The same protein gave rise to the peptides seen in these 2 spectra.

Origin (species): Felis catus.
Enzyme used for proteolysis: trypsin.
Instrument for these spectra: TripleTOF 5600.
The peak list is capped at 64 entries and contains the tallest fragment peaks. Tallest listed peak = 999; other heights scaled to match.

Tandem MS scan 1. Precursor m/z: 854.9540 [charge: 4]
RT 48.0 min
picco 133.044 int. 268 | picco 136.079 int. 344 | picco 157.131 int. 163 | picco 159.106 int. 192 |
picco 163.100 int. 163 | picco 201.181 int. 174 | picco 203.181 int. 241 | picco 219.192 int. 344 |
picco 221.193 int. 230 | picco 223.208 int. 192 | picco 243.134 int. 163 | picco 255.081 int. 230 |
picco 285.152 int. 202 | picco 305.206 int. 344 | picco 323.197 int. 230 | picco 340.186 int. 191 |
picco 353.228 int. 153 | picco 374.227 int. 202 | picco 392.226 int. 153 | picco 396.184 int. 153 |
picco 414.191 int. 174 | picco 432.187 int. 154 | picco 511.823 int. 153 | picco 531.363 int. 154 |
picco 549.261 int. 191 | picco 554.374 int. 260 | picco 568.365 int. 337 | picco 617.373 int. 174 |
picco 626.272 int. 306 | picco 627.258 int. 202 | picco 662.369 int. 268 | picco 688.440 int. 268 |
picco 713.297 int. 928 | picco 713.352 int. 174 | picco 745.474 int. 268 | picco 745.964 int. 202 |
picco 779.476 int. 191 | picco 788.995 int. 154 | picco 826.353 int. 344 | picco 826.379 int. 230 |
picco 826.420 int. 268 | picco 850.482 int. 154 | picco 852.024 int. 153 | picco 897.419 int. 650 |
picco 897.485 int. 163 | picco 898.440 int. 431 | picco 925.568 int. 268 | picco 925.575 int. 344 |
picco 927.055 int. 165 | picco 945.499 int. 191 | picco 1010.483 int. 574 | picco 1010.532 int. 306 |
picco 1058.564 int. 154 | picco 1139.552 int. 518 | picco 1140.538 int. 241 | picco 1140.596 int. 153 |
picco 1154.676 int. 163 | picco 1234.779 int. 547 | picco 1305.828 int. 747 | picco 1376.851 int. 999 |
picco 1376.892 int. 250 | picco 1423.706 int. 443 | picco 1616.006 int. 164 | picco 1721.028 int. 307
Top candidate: (itraq8)-STK(itraq8)PIVAAISGSC(cam)LGGGLELAISC(cam)QYR (good)
Peak assignments:
picco 133.044 int. 268 <unknown> | picco 136.079 int. 344 <imm(Y)> | picco 157.131 int. 163 <unknown> | picco 159.106 int. 192 <unknown> |
picco 163.100 int. 163 <unknown> | picco 201.181 int. 174 <unknown> | picco 203.181 int. 241 <unknown> | picco 219.192 int. 344 <unknown> |
picco 221.193 int. 230 <unknown> | picco 223.208 int. 192 <unknown> | picco 243.134 int. 163 <unknown> | picco 255.081 int. 230 <unknown> |
picco 285.152 int. 202 <LGGG internal> | picco 305.206 int. 344 <unknown> | picco 323.197 int. 230 <unknown> | picco 340.186 int. 191 <unknown> |
picco 353.228 int. 153 <unknown> | picco 374.227 int. 202 <unknown> | picco 392.226 int. 153 <unknown> | picco 396.184 int. 153 <unknown> |
picco 414.191 int. 174 <unknown> | picco 432.187 int. 154 <AISC(cam) internal> | picco 511.823 int. 153 <b4++> | picco 531.363 int. 154 <unknown> |
picco 549.261 int. 191 <unknown> | picco 554.374 int. 260 <unknown> | picco 568.365 int. 337 <b5++> | picco 617.373 int. 174 <unknown> |
picco 626.272 int. 306 <y4> | picco 627.258 int. 202 <unknown> | picco 662.369 int. 268 <unknown> | picco 688.440 int. 268 <unknown> |
picco 713.297 int. 928 <y5> | picco 713.352 int. 174 <unknown> | picco 745.474 int. 268 <b9++> | picco 745.964 int. 202 <unknown> |
picco 779.476 int. 191 <unknown> | picco 788.995 int. 154 <b10++> | picco 826.353 int. 344 <unknown> | picco 826.379 int. 230 <y6> |
picco 826.420 int. 268 <unknown> | picco 850.482 int. 154 <precursor-H2O++++> | picco 852.024 int. 153 <b12-H2O++> | picco 897.419 int. 650 <y7> |
picco 897.485 int. 163 <unknown> | picco 898.440 int. 431 <unknown> | picco 925.568 int. 268 <unknown> | picco 925.575 int. 344 <b3> |
picco 927.055 int. 165 <unknown> | picco 945.499 int. 191 <unknown> | picco 1010.483 int. 574 <y8> | picco 1010.532 int. 306 <unknown> |
picco 1058.564 int. 154 <unknown> | picco 1139.552 int. 518 <y9> | picco 1140.538 int. 241 <unknown> | picco 1140.596 int. 153 <unknown> |
picco 1154.676 int. 163 <unknown> | picco 1234.779 int. 547 <b6> | picco 1305.828 int. 747 <b7> | picco 1376.851 int. 999 <unknown> |
picco 1376.892 int. 250 <b8> | picco 1423.706 int. 443 <y13> | picco 1616.006 int. 164 <b11-H2O> | picco 1721.028 int. 307 <b12>

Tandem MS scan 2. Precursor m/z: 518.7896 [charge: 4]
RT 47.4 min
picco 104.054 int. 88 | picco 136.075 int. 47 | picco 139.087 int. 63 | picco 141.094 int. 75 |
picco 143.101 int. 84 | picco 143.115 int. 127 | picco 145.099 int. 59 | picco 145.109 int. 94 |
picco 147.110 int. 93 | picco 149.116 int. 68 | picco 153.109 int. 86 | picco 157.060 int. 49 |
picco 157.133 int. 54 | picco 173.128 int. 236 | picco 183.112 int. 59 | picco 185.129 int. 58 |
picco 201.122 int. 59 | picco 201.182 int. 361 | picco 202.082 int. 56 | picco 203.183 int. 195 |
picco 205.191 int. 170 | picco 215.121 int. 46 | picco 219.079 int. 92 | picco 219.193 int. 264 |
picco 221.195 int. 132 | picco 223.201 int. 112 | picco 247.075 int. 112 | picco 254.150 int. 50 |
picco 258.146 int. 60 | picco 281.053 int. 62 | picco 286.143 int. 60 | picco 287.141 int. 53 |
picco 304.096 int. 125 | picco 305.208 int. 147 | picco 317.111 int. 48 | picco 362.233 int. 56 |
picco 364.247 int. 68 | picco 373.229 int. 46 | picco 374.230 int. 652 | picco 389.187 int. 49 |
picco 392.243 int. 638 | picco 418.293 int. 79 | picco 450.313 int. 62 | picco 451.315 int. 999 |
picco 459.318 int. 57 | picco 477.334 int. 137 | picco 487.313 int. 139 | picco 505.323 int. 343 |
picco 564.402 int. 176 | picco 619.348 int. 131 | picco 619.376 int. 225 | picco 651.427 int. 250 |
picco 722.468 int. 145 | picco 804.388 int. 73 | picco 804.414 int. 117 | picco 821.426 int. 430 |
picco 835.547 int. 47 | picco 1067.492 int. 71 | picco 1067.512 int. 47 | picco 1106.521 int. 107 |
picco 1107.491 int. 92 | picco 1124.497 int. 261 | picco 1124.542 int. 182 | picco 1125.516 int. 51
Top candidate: (itraq8)-SLNSDMDGILASLK(itraq8) (firm)
Peak assignments:
picco 104.054 int. 88 <imm(M)> | picco 136.075 int. 47 <unknown> | picco 139.087 int. 63 <unknown> | picco 141.094 int. 75 <unknown> |
picco 143.101 int. 84 <unknown> | picco 143.115 int. 127 <unknown> | picco 145.099 int. 59 <unknown> | picco 145.109 int. 94 <unknown> |
picco 147.110 int. 93 <unknown> | picco 149.116 int. 68 <unknown> | picco 153.109 int. 86 <unknown> | picco 157.060 int. 49 <unknown> |
picco 157.133 int. 54 <LA-CO internal> | picco 173.128 int. 236 <SL-CO internal> | picco 183.112 int. 59 <SL-H2O internal> | picco 185.129 int. 58 <LA internal> |
picco 201.122 int. 59 <SL internal> | picco 201.182 int. 361 <unknown> | picco 202.082 int. 56 <NS internal> | picco 203.183 int. 195 <unknown> |
picco 205.191 int. 170 <unknown> | picco 215.121 int. 46 <unknown> | picco 219.079 int. 92 <DM-CO internal> | picco 219.193 int. 264 <unknown> |
picco 221.195 int. 132 <unknown> | picco 223.201 int. 112 <unknown> | picco 247.075 int. 112 <DM internal> | picco 254.150 int. 50 <unknown> |
picco 258.146 int. 60 <unknown> | picco 281.053 int. 62 <unknown> | picco 286.143 int. 60 <unknown> | picco 287.141 int. 53 <unknown> |
picco 304.096 int. 125 <MDG internal> | picco 305.208 int. 147 <unknown> | picco 317.111 int. 48 <unknown> | picco 362.233 int. 56 <unknown> |
picco 364.247 int. 68 <a1> | picco 373.229 int. 46 <unknown> | picco 374.230 int. 652 <unknown> | picco 389.187 int. 49 <unknown> |
picco 392.243 int. 638 <b1> | picco 418.293 int. 79 <unknown> | picco 450.313 int. 62 <unknown> | picco 451.315 int. 999 <y1> |
picco 459.318 int. 57 <unknown> | picco 477.334 int. 137 <a2> | picco 487.313 int. 139 <b2-H2O> | picco 505.323 int. 343 <b2> |
picco 564.402 int. 176 <y2> | picco 619.348 int. 131 <unknown> | picco 619.376 int. 225 <b3> | picco 651.427 int. 250 <y3> |
picco 722.468 int. 145 <y4> | picco 804.388 int. 73 <unknown> | picco 804.414 int. 117 <b5-NH3> | picco 821.426 int. 430 <b5> |
picco 835.547 int. 47 <y5> | picco 1067.492 int. 71 <b7> | picco 1067.512 int. 47 <unknown> | picco 1106.521 int. 107 <b8-H2O> |
picco 1107.491 int. 92 <b8-NH3> | picco 1124.497 int. 261 <b8> | picco 1124.542 int. 182 <unknown> | picco 1125.516 int. 51 <unknown>

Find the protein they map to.
enoyl-CoA hydratase (HADHA, A0ABI7XMS2).

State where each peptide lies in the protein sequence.
STKPIVAAISGSCLGGGLELAISCQYR (133-159), SLNSDMDGILASLK (647-660).

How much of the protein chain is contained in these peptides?
Sequence coverage is 5% (41 of 791 residues).